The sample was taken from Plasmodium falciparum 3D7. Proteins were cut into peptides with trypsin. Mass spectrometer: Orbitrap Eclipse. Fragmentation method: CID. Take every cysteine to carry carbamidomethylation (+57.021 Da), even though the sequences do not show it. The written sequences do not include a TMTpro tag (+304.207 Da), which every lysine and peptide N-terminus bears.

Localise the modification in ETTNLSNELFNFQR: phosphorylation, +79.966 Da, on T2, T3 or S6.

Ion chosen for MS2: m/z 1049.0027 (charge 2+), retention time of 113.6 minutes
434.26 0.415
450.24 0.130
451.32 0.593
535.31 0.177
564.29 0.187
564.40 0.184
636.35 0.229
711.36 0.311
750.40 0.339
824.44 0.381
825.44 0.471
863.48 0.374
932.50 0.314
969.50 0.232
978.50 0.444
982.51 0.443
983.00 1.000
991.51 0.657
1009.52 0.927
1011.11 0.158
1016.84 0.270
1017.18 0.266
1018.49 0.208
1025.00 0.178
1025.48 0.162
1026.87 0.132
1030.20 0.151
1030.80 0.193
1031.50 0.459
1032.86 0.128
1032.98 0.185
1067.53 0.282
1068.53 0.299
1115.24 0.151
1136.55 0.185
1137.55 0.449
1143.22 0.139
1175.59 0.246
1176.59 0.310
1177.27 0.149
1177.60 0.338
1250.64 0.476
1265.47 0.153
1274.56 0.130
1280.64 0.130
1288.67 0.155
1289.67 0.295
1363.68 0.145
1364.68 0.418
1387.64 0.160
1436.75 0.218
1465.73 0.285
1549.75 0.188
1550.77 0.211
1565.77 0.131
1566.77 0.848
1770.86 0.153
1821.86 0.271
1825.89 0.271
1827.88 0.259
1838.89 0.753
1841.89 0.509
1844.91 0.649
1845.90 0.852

What is seen for b3 at 636.35, b4 at 750.40 and b5 at 863.48 fits S6 and does not fit T3. S6 fits b3 at 636.35, b4 at 750.40 and b5 at 863.48; the alternative, T2, fails to. The peptide is ETTNLS[+79.9663]NELFNFQR, with the modification on S6.

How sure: confident, 99%
Marked peaks:
b1: 434.26
y3: 450.24
b2: 535.31
y4: 564.29
b3: 636.35
y5: 711.36
b4: 750.40
y6: 824.44
b5: 863.48
b6-H3PO4: 932.50
y8: 1067.53
y8 isotope: 1068.53
y9-H3PO4: 1136.55
b8-H3PO4: 1175.59
b8-H3PO4 isotope: 1176.59
b8-H3PO4 2nd isotope: 1177.60
b9-H3PO4: 1288.67
y11-H3PO4: 1363.68
y13-H3PO4: 1565.77